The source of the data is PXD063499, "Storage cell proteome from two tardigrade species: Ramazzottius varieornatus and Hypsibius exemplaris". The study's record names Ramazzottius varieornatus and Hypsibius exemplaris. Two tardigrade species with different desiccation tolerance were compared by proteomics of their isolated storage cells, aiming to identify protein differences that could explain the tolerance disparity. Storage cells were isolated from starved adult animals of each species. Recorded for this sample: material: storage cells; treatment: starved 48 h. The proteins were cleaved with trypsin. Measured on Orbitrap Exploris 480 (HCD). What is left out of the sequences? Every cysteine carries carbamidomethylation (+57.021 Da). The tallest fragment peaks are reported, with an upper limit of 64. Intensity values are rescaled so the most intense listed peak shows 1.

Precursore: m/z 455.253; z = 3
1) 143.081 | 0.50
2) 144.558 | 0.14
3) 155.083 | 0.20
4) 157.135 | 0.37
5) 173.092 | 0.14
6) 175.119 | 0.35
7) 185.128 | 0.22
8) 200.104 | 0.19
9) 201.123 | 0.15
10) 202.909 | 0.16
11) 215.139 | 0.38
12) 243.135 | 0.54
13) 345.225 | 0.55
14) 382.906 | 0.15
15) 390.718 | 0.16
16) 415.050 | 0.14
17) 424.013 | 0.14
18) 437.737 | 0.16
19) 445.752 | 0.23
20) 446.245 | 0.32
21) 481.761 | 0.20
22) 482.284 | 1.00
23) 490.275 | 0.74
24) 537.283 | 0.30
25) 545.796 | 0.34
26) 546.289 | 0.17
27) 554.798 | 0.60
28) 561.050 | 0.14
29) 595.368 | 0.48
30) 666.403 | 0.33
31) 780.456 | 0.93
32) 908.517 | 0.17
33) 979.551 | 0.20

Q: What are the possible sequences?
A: AALEAQNALHGIR
ID confidence: very high

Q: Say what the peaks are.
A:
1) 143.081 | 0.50 [b2]
2) 144.558 | 0.14 [n/a]
3) 155.083 | 0.20 [n/a]
4) 157.135 | 0.37 [internal-AL-28]
5) 173.092 | 0.14 [n/a]
6) 175.119 | 0.35 [y1]
7) 185.128 | 0.22 [internal-AL]
8) 200.104 | 0.19 [internal-AQ]
9) 201.123 | 0.15 [n/a]
10) 202.909 | 0.16 [n/a]
11) 215.139 | 0.38 [internal-LE-28]
12) 243.135 | 0.54 [internal-LE]
13) 345.225 | 0.55 [y3]
14) 382.906 | 0.15 [n/a]
15) 390.718 | 0.16 [n/a]
16) 415.050 | 0.14 [n/a]
17) 424.013 | 0.14 [n/a]
18) 437.737 | 0.16 [n/a]
19) 445.752 | 0.23 [n/a]
20) 446.245 | 0.32 [y8-17(2+)]
21) 481.761 | 0.20 [y9-17(2+)]
22) 482.284 | 1.00 [y4]
23) 490.275 | 0.74 [y9(2+)]
24) 537.283 | 0.30 [n/a]
25) 545.796 | 0.34 [y10-18(2+)]
26) 546.289 | 0.17 [y10-17(2+)]
27) 554.798 | 0.60 [y10(2+)]
28) 561.050 | 0.14 [n/a]
29) 595.368 | 0.48 [y5]
30) 666.403 | 0.33 [y6]
31) 780.456 | 0.93 [y7]
32) 908.517 | 0.17 [y8]
33) 979.551 | 0.20 [y9]